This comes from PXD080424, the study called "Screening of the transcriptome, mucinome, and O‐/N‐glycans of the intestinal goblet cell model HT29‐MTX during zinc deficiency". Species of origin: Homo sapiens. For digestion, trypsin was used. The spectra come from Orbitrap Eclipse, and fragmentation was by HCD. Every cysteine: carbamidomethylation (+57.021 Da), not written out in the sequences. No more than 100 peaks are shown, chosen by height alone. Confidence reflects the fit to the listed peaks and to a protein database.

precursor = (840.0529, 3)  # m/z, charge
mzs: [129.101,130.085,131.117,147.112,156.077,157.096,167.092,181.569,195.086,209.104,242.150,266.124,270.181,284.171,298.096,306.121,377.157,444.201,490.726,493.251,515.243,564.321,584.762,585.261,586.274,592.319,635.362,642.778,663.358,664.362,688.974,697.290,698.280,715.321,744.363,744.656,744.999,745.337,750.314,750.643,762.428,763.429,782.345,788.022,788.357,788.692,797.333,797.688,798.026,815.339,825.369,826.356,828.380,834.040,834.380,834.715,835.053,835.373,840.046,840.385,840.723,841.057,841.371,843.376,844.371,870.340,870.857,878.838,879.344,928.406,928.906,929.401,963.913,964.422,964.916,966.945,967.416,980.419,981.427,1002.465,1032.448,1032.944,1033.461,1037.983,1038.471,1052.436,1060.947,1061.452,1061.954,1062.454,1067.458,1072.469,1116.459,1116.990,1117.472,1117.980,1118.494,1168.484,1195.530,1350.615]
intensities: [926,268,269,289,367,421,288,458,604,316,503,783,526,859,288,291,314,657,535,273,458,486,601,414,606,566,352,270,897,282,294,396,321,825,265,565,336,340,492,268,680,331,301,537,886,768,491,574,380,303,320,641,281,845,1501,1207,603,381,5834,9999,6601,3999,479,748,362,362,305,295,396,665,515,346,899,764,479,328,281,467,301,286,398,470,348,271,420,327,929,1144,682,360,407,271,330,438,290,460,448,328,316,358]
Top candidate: GVLQGHAVQETDDTSHQEAACHK
Probability correct: 99%
Formula: C102H160N34O39S
Mass error: +2.6 ppm
Intensity explained: 82%
Bonds covered: 18 of 22
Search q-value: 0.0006
Protein: Alpha-1-antiproteinase (SERPINA1, P34955)
Position in protein: 25-47
Species: Bos taurus
Assigned peaks:
mz,ion
147.112,y1
284.171,y2
444.201,y3
515.243,y4
586.274,y5
715.321,y6
843.376,y7
980.419,y8
490.726,y8 2+
1067.458,y9
584.762,y10 2+
750.314,y13 2+
928.406,y16 2+
963.913,y17 2+
1032.448,y18 2+
1060.947,y19 2+
788.022,y21 3+
157.096,b2
270.181,b3
592.319,b6
663.358,b7
762.428,b8
1350.615,b13
966.945,b18 2+
1002.465,b19 2+
1037.983,b20 2+
1117.980,b21 2+
130.085,y1-NH3
698.280,y6-NH3
825.369,y7-H2O
826.356,y7-NH3
870.340,y15-NH3 2+
1052.436,y19-NH3 2+
1116.459,y20-NH3 2+
129.101,a2
635.362,a7
834.040,parent-H2O 3+
834.380,parent-NH3 3+
840.046,parent 3+
167.092,internal GH-CO
195.086,internal GH
209.104,internal HA
242.150,internal LQ
266.124,internal HQ
298.096,internal CH
585.261,y10 2+ M+1
664.362,b7 M+1
763.429,b8 M+1
788.357,y21 3+ M+1
788.692,y21 3+ M+2
834.715,parent-NH3 3+ M+1
835.053,parent-NH3 3+ M+2
840.385,parent 3+ M+1
840.723,parent 3+ M+2
841.057,parent 3+ M+3
928.906,y16 2+ M+1
929.401,y16 2+ M+2
964.422,y17 2+ M+1
964.916,y17 2+ M+2
981.427,y8 M+1
1032.944,y18 2+ M+1
1061.452,y19 2+ M+1
1061.954,y19 2+ M+2
1062.454,y19 2+ M+3